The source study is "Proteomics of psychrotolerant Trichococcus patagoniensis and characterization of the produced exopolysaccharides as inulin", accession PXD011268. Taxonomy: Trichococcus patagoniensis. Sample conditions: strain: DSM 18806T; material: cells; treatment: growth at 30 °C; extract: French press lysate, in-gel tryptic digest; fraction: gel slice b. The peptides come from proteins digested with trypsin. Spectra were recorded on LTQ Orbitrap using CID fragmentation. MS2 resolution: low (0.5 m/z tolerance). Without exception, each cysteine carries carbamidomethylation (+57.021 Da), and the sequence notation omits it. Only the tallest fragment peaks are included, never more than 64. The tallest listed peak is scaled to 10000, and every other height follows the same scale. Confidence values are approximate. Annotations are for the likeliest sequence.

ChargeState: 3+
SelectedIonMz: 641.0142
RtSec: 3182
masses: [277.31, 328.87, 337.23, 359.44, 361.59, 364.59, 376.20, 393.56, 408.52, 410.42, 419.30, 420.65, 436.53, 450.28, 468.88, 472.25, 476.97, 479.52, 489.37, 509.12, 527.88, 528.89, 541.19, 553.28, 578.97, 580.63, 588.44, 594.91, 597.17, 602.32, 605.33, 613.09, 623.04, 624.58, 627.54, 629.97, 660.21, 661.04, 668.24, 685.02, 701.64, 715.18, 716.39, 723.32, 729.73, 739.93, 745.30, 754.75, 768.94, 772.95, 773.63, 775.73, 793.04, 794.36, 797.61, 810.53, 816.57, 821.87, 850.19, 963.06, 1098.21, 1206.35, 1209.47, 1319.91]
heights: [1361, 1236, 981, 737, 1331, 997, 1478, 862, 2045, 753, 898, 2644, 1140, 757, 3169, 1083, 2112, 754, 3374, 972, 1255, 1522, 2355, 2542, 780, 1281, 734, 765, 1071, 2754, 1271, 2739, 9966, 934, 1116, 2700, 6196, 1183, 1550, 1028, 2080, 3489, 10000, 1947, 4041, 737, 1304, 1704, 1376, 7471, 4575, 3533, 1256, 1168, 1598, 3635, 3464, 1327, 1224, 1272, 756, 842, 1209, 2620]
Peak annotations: y3 +SNR = 376.20; y4 +L = 489.37; y5 +L = 602.32; y6 +L = 715.18; b11++ = 660.21; b13++ +LL = 773.63; y4-NH3 = 472.25; b10-H2O++ = 594.91
Sequence: [Gln->pyro-Glu]-QHIYDPLIDQLLLSNR, highly likely, 90%
Mods: cyclisation to pyroglutamate on the N-terminus | Molecular formula: C87H137N23O26 | Precursor mass error: +5.3 ppm | Taxon: Trichococcus patagoniensis | Precursor neutral mass: 1920.021 Da | Order taken from the database: Q1-Q10, S14-R16